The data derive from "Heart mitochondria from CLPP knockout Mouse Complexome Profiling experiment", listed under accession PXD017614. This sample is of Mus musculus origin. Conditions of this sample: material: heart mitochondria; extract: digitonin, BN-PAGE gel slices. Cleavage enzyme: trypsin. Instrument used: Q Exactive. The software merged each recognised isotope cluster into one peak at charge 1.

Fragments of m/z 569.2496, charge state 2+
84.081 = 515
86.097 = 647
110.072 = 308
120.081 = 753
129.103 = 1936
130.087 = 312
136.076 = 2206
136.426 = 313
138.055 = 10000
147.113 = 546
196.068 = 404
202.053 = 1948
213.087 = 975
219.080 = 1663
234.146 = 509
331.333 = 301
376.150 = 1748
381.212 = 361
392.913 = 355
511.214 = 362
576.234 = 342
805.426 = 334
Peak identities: 147.113 -> y1, 234.146 -> y2, 381.212 -> y3, 219.080 -> b2, 129.103 -> y1-18, 130.087 -> y1-17, 376.150 -> internal YPD, 84.081 -> imm K-17, 120.081 -> imm F, 136.076 -> imm Y
Interpretation: AM[Oxidation]YPDYFSK
Chance of being right: 99%
Alternative assignments: none
PTMs: oxidation on M2 | Monoisotopic mass: 1136.4848 Da | Error: -0.2 ppm | Intensity explained: 39% | Backbone bonds with an ion: 4 of 8 | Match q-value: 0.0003 | Source protein: NADH dehydrogenase [ubiquinone] 1 beta subcomplex subunit 9 (Ndufb9, Q9CQJ8) | Residues: 113-121 | Species: Mus musculus | Measured neutral mass: 1136.485 Da | Order not fixed by the main ion series: A1-M2, Y3-Y6